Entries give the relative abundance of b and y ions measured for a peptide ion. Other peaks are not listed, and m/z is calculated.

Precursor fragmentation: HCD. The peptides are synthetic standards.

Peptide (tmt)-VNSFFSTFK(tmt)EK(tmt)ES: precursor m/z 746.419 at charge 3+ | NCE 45
    (329.239 : 100) [b1]
    (530.314 : 74) [b3]
    (443.282 : 62) [b2]
    (677.382 : 57) [b4]
    (592.350 : 36) [y3]
    (721.393 : 28) [y4]
    (824.450 : 27) [b5]
    (911.482 : 19) [b6]
    (1012.530 : 11) [b7]
    (707.403 : 9) [y8^2+]
    (1159.599 : 9) [b8]
    (823.453 : 7) [b10^2+]
    (1078.651 : 7) [y5]
    (1225.719 : 6) [y6]
    (1326.767 : 6) [y7]
    (539.829 : 5) [y5^2+]
    (613.363 : 5) [y6^2+]
    (758.932 : 5) [b9^2+]
    (780.937 : 5) [y9^2+]
    (663.887 : 4) [y7^2+]
    (897.988 : 4) [y11^2+]
    (1413.799 : 4) [y8]

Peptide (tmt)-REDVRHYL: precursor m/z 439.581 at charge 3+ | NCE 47
    (315.674 : 100) [b3^2+]
    (630.341 : 21) [b3]
    (193.639 : 18) [b1^2+]
    (729.409 : 11) [b4]
    (258.161 : 10) [b2^2+]
    (386.271 : 10) [b1]
    (588.325 : 8) [y4]
    (687.394 : 8) [y5]
    (132.102 : 6) [y1]
    (295.165 : 6) [y2]
    (432.224 : 6) [y3]
    (515.314 : 6) [b2]
    (443.259 : 4) [b5^2+]
    (365.208 : 3) [b4^2+]
    (931.463 : 1) [y7]

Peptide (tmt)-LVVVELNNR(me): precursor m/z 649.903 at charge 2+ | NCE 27
    (343.254 : 100) [b1]
    (442.323 : 70) [b2]
    (956.552 : 62) [y8]
    (769.502 : 57) [b5]
    (857.484 : 46) [y7]
    (541.391 : 44) [b3]
    (640.460 : 40) [b4]
    (530.305 : 39) [y4]
    (758.416 : 38) [y6]
    (189.135 : 27) [y1]
    (659.347 : 20) [y5]
    (882.586 : 13) [b6]
    (1110.672 : 11) [b8]
    (996.629 : 10) [b7]
    (417.220 : 6) [y3]
    (303.178 : 5) [y2]

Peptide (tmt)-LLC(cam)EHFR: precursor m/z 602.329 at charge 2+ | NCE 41
    (745.412 : 100) [b4]
    (175.119 : 87) [y1]
    (343.254 : 48) [b1]
    (459.246 : 47) [y3]
    (616.369 : 45) [b3]
    (456.338 : 38) [b2]
    (861.404 : 37) [y6]
    (441.739 : 30) [b5^2+]
    (322.187 : 25) [y2]
    (882.471 : 23) [b5]
    (748.320 : 15) [y5]
    (588.289 : 3) [y4]

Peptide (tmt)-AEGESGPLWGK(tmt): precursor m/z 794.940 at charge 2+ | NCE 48
    (301.207 : 100) [b1]
    (430.250 : 94) [b2]
    (616.314 : 86) [b4]
    (433.297 : 76) [y2]
    (760.367 : 61) [b6]
    (703.346 : 56) [b5]
    (487.271 : 49) [b3]
    (619.377 : 37) [y3]
    (376.276 : 32) [y1]
    (857.420 : 18) [b7]
    (970.504 : 8) [b8]
    (829.513 : 7) [y5]

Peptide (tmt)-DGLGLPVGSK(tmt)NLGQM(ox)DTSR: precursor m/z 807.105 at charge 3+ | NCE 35
    (685.408 : 100) [b5]
    (572.324 : 90) [b4]
    (363.199 : 85) [y3]
    (345.197 : 40) [b1]
    (515.303 : 31) [b3]
    (175.119 : 30) [y1]
    (748.945 : 25) [b11^2+]
    (402.219 : 23) [b2]
    (881.529 : 17) [b7]
    (805.488 : 15) [b12^2+]
    (262.151 : 14) [y2]
    (691.924 : 13) [b10^2+]
    (833.998 : 13) [b13^2+]
    (898.028 : 13) [b14^2+]
    (478.226 : 11) [y4]
    (867.954 : 9) [y14^2+]
    (782.461 : 7) [b6]
    (938.551 : 7) [b8]
    (1025.583 : 6) [b9]
    (1029.059 : 6) [b16^2+]
    (769.893 : 4) [y12^2+]
    (810.341 : 4) [y7]
    (1037.468 : 4) [y9]
    (953.007 : 3) [y16^2+]
    (1123.099 : 3) [b18^2+]
    (924.496 : 2) [y15^2+]
    (971.545 : 2) [b15^2+]
    (1038.059 : 2) [y18^2+]
    (1079.583 : 2) [b17^2+]
    (625.261 : 1) [y5]

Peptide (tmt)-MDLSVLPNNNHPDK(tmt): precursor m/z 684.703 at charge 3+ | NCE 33
    (588.355 : 100) [y3]
    (888.506 : 33) [b6]
    (376.276 : 28) [y1]
    (582.802 : 25) [y8^2+]
    (775.422 : 25) [b5]
    (676.354 : 15) [b4]
    (476.238 : 13) [b2]
    (363.211 : 12) [y4^2+]
    (491.303 : 8) [y2]
    (732.877 : 7) [b11^2+]
    (294.681 : 6) [y3^2+]
    (477.254 : 5) [y6^2+]
    (725.414 : 5) [y4]
    (361.211 : 4) [b1]
    (1164.596 : 4) [y8]
    (420.232 : 3) [y5^2+]
    (639.344 : 3) [y9^2+]
    (1327.688 : 3) [b10]
    (534.275 : 2) [y7^2+]
    (839.457 : 2) [y5]
    (1213.645 : 2) [b9]
    (732.394 : 1) [y11^2+]
    (788.936 : 1) [y12^2+]
    (953.500 : 1) [y6]
    (1099.602 : 1) [b8]

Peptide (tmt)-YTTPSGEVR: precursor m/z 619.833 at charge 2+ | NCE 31
    (965.478 : 100) [b7]
    (274.187 : 61) [y2]
    (595.329 : 29) [b3]
    (846.432 : 27) [y8]
    (1064.546 : 20) [b8]
    (175.119 : 19) [y1]
    (644.336 : 17) [y6]
    (393.234 : 14) [b1]
    (494.281 : 10) [b2]
    (836.435 : 10) [b6]
    (779.414 : 9) [b5]
    (745.384 : 8) [y7]

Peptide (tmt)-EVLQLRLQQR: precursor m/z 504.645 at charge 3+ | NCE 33
    (458.281 : 100) [b2]
    (571.365 : 86) [b3]
    (669.409 : 86) [b9^2+]
    (175.119 : 71) [y1]
    (544.320 : 71) [y4]
    (605.379 : 71) [b8^2+]
    (484.808 : 57) [b6^2+]
    (577.362 : 57) [y9^2+]
    (699.424 : 43) [b4]
    (359.213 : 29) [b1]
    (431.236 : 29) [y3]
    (527.828 : 14) [y8^2+]
    (700.421 : 14) [y5]

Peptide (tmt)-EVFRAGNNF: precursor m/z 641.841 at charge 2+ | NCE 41
    (458.281 : 100) [b2]
    (359.213 : 77) [b1]
    (605.350 : 61) [b3]
    (924.469 : 31) [y8]
    (381.229 : 16) [b4^2+]
    (678.332 : 14) [y6]
    (559.301 : 13) [b8^2+]
    (825.400 : 13) [y7]
    (502.280 : 11) [b7^2+]
    (166.086 : 8) [y1]
    (280.129 : 8) [y2]
    (1003.552 : 4) [b7]
    (445.258 : 3) [b6^2+]

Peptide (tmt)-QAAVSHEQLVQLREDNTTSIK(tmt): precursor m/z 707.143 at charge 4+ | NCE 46
    (500.303 : 100) [b3]
    (686.403 : 65) [b5]
    (599.371 : 61) [b4]
    (429.266 : 58) [b2]
    (376.276 : 48) [y1]
    (358.229 : 38) [b1]
    (476.756 : 23) [b7^2+]
    (540.785 : 19) [b8^2+]
    (412.235 : 17) [b6^2+]
    (576.392 : 17) [y3]
    (489.360 : 13) [y2]
    (677.440 : 9) [y4]
    (597.327 : 5) [b9^2+]
    (892.530 : 4) [y6]
    (778.487 : 3) [y5]
    (816.960 : 3) [y12^2+]
    (823.462 : 3) [b6]
    (937.531 : 3) [y14^2+]
    (646.862 : 2) [b10^2+]
    (873.502 : 2) [y13^2+]
    (1007.557 : 2) [y7]
    (1136.600 : 2) [y8]
    (767.425 : 1) [y11^2+]
    (952.505 : 1) [b7]
    (967.518 : 1) [b15^2+]
    (1002.052 : 1) [y15^2+]

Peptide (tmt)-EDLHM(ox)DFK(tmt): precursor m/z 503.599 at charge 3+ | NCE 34
    (474.240 : 100) [b2]
    (587.324 : 94) [b3]
    (362.695 : 55) [b4^2+]
    (523.344 : 54) [y2]
    (638.371 : 54) [y3]
    (461.736 : 33) [y5^2+]
    (376.276 : 29) [y1]
    (724.383 : 15) [b4]
    (785.406 : 14) [y4]
    (493.726 : 13) [b6^2+]
    (518.278 : 8) [y6^2+]
    (436.213 : 7) [b5^2+]
    (359.213 : 4) [b1]
    (393.207 : 2) [y4^2+]
    (922.465 : 2) [y5]